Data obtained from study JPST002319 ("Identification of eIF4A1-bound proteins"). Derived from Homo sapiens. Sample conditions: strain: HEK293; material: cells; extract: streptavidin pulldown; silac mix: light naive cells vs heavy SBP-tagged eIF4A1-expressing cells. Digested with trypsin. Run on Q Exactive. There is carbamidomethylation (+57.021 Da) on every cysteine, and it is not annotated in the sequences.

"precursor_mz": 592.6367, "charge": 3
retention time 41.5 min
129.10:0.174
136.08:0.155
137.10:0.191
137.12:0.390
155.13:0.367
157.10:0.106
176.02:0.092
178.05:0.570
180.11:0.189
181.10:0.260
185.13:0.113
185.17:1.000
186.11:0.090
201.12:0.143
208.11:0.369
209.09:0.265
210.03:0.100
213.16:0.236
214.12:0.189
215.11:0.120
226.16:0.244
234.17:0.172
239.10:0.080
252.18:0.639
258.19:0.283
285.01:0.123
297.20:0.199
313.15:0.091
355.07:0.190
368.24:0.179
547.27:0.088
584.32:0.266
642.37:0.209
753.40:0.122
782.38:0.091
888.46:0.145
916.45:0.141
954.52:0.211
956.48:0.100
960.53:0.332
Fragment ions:
155.13	y1
226.16	y2
297.20	y3
368.24	y4
956.48	y9
547.27	y10^2
782.38	y15^2
213.16	b2
137.12	y1-H2O
185.17	a2
Suggested sequence: LVEGLNGHNCSQVAAAK[Label:13C(6)15N(2)] 90%
Mods: a heavy SILAC label on K17
Mass error: +0.4 ppm
Share of listed intensity explained: 32%
Bonds covered: 7 of 16
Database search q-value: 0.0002
From protein: Inhibitor of Bruton tyrosine kinase (IBTK, Q9P2D0)
Protein positions: 222-238
Protein's organism: Homo sapiens
Precursor neutral mass: 1774.888 Da